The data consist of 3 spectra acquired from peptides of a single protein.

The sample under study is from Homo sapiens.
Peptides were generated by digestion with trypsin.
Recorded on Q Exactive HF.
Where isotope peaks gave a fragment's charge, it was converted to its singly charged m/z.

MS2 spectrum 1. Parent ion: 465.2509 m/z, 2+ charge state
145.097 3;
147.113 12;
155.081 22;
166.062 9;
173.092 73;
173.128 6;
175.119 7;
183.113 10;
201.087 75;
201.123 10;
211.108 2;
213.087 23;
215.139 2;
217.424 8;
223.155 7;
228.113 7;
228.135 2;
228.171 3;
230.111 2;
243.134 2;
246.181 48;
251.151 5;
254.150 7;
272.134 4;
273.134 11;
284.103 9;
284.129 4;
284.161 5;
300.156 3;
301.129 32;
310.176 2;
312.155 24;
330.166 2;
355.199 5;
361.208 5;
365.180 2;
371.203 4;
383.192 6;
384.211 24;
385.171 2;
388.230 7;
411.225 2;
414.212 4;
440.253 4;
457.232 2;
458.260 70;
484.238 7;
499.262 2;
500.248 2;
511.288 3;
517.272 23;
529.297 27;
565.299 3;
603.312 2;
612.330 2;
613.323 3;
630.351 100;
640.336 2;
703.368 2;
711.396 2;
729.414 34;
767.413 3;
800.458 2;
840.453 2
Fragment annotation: {"147.113": "y1 +K", "246.181": "y2 +V", "361.208": "y3 +D", "458.260": "y4 +P", "529.297": "y5 +A", "630.351": "y6 +T", "729.414": "y7 +V", "201.087": "b2 +AE", "300.156": "b3 +V", "228.171": "y2-H2O", "440.253": "y4-H2O", "511.288": "y5-H2O", "612.330": "y6-H2O", "613.323": "y6-NH3", "711.396": "y7-H2O", "840.453": "y8-H2O", "383.192": "b4-H2O", "173.092": "a2", "173.128": "internal-VT-CO", "183.113": "internal-VT-H2O", "201.123": "internal-VT", "213.087": "internal-PD", "312.155": "internal-PDV", "330.166": "internal-EVT", "385.171": "internal-TAPD"}
Likeliest peptide: AEVTAPDVK (prob. 99%)

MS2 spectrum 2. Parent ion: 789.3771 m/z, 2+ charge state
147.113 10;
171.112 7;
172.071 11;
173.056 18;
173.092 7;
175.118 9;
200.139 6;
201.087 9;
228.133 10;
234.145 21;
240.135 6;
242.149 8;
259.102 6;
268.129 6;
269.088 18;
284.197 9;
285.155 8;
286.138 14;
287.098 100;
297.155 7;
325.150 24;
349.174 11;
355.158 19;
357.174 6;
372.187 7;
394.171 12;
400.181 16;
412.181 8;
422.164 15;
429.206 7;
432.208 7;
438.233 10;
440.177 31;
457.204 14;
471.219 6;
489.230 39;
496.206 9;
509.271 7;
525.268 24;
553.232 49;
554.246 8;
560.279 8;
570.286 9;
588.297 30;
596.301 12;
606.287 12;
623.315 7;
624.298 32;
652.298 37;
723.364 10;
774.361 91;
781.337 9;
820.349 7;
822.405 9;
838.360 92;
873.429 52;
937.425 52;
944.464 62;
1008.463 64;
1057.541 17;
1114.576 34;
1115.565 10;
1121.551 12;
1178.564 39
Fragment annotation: {"147.113": "y1 +K", "234.145": "y2 +S", "349.174": "y3 +D", "496.206": "y4 +M[+15.9949]", "553.232": "y5 +G", "652.298": "y6 +V", "781.337": "y7 +E", "838.360": "y8 +G", "937.425": "y9 +V", "1008.463": "y10 +A", "1121.551": "y11 +L", "1178.564": "y12 +G", "173.056": "b2 +DG", "287.098": "b3 +N", "400.181": "b4 +L", "457.204": "b5 +G", "570.286": "b6 +L", "432.208": "y4-CH4SO", "489.230": "y5-CH4SO", "588.297": "y6-CH4SO", "774.361": "y8-CH4SO", "820.349": "y8-H2O", "873.429": "y9-CH4SO", "944.464": "y10-CH4SO", "1114.576": "y12-CH4SO", "269.088": "b3-H2O", "440.177": "b5-NH3", "623.315": "b7-H2O", "624.298": "b7-NH3", "723.364": "b8-NH3", "259.102": "a3", "372.187": "a4", "429.206": "a5", "171.112": "internal-LG", "172.071": "internal-GN", "200.139": "internal-NL-CO", "228.133": "internal-NL", "242.149": "internal-GLA", "268.129": "internal-VGE-H2O", "284.197": "internal-LGL", "285.155": "internal-GNL", "286.138": "internal-VGE", "357.174": "internal-AVGE"}
Likeliest peptide: DGNLGLAVGEVGM[+15.9949]DSK (prob. 99%)

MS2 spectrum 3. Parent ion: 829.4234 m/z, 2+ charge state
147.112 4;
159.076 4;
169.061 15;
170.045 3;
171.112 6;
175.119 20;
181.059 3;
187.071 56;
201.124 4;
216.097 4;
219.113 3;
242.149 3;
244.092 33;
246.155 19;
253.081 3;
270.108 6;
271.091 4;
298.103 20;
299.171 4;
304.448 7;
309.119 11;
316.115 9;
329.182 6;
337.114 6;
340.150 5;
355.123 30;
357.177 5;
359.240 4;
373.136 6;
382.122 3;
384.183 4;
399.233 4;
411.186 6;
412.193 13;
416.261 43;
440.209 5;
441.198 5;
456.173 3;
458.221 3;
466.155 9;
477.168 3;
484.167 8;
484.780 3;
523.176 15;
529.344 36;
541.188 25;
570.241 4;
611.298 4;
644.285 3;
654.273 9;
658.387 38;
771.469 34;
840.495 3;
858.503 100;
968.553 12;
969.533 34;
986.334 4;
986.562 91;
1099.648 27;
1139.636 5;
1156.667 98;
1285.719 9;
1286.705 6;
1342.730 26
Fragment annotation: {"175.119": "y1 +R", "246.155": "y2 +A", "359.240": "y3 +I", "416.261": "y4 +G", "529.344": "y5 +I", "658.387": "y6 +E", "771.469": "y7 +L", "858.503": "y8 +S", "986.562": "y9 +Q", "1099.648": "y10 +L", "1156.667": "y11 +G", "1285.719": "y12 +E", "1342.730": "y13 +G", "187.071": "b2 +EG", "316.115": "b3 +E", "373.136": "b4 +G", "399.233": "y4-NH3", "840.495": "y8-H2O", "968.553": "y9-H2O", "969.533": "y9-NH3", "484.780": "y9-H2O 2+", "1139.636": "y11-NH3", "169.061": "b2-H2O", "298.103": "b3-H2O", "355.123": "b4-H2O", "484.167": "b5-H2O", "541.188": "b6-H2O", "654.273": "b7-H2O", "159.076": "a2", "171.112": "internal-GL", "201.124": "internal-SL", "216.097": "internal-QS", "242.149": "internal-LQ", "244.092": "internal-GEG", "299.171": "internal-GLQ", "329.182": "internal-LQS", "357.177": "internal-GEGL", "458.221": "internal-QSLE"}
Likeliest peptide: EGEGEGLQSLEIGIAR (prob. 99%)

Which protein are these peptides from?
Protein AHNAK2 (AHNAK2, Q8IVF2).